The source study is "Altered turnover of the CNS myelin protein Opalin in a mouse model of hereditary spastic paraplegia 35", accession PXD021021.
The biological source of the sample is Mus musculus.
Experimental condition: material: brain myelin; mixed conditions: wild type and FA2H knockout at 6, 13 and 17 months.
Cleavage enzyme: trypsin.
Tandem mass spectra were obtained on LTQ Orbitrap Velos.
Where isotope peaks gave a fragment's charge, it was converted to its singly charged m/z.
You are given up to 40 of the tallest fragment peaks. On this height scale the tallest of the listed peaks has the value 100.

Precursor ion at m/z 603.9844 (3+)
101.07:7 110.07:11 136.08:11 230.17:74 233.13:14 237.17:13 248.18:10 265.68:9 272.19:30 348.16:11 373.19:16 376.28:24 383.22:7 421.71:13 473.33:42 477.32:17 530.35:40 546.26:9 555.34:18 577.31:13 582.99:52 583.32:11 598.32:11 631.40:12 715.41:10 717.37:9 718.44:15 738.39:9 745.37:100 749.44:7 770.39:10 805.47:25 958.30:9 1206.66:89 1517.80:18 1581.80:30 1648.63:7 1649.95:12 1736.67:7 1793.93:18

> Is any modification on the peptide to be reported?
Yes. What should be reported: a TMT 6/10/11-plex tag on K14.

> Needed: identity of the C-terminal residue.
Lysine, i.e. K.

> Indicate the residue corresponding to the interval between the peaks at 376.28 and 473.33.
The two peaks differ by 97.05; this matches proline (P), residue mass 97.05.

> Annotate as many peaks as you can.
376.28,y1+
473.33,y2+
237.17,y2++
530.35,y3+
265.68,y3++
631.40,y4+
718.44,y5+
805.47,y6+
745.37,b6+
373.19,b6++
421.71,b7++
717.37,a6+
348.16,internal-PYS
101.07,Q immonium
136.08,Y immonium
230.17,intact tag

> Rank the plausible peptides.
YRPEAQPYSSTGPK(tmt), 99%

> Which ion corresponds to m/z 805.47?
m/z 805.47 represents y6+, namely the last 6 residues (SSTGPK), charge 1+.

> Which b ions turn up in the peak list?
b6 and b7.